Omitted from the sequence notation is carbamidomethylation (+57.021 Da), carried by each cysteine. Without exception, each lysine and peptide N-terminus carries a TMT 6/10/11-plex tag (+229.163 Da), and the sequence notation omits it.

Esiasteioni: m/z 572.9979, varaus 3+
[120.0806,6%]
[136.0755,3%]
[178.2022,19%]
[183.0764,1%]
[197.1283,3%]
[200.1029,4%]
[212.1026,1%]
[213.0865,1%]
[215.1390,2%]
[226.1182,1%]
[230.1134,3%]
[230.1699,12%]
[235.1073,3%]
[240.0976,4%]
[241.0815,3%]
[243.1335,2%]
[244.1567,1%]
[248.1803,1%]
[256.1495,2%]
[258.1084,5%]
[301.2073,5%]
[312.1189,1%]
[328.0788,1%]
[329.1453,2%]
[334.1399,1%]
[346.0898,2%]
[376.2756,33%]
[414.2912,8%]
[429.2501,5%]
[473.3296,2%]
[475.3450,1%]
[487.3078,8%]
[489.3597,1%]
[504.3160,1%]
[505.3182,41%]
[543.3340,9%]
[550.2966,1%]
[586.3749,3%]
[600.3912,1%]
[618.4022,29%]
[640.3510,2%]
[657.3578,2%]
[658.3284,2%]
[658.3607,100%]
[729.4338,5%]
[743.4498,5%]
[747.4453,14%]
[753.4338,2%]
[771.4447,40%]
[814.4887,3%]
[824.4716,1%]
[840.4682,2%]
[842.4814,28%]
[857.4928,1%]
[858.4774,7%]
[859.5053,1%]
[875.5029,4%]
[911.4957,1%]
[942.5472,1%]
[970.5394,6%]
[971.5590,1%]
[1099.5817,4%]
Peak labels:
376.2756 y1 +K
505.3182 y2 +E
618.4022 y3 +L
747.4453 y4 +E
875.5029 y5 +Q
301.2073 b1 +A
414.2912 b2 +L
543.3340 b3 +E
658.3607 b4 +D
771.4447 b5 +L
842.4814 b6 +A
970.5394 b7 +Q
1099.5817 b8 +E
487.3078 y2-18
244.1567 y2-18^2
600.3912 y3-18
729.4338 y4-18
857.4928 y5-18
858.4774 y5-17
429.2501 y5-18^2
640.3510 b4-18
753.4338 b5-18
824.4716 b6-18
743.4498 a5
814.4887 a6
942.5472 a7
200.1029 internal AQ
215.1390 internal LE-28
230.1134 internal QE-28
240.0976 internal QE-18
243.1335 internal LE
258.1084 internal QE
329.1453 internal AQE
230.1699 whole tag
Top hit: ALEDLAQELEK
Certainty: 0.99
Could also be: none
Calculated monoisotopic mass: 1715.9711 Da
Error: +0.4 ppm
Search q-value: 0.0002
Residues whose order the peaks leave open: none

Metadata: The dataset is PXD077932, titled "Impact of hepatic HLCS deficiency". organism=Mus musculus. Recorded for this sample: run type: fraction series; material: liver; genotype: Hlcs floxed; time: 24 h fasted; tmt mix: eGFP-injected control and iCre-injected Hlcs liver knockout; fraction: 13. Proteins were cut into peptides with trypsin. Fragment spectra were generated by HCD and measured on Orbitrap Fusion Lumos.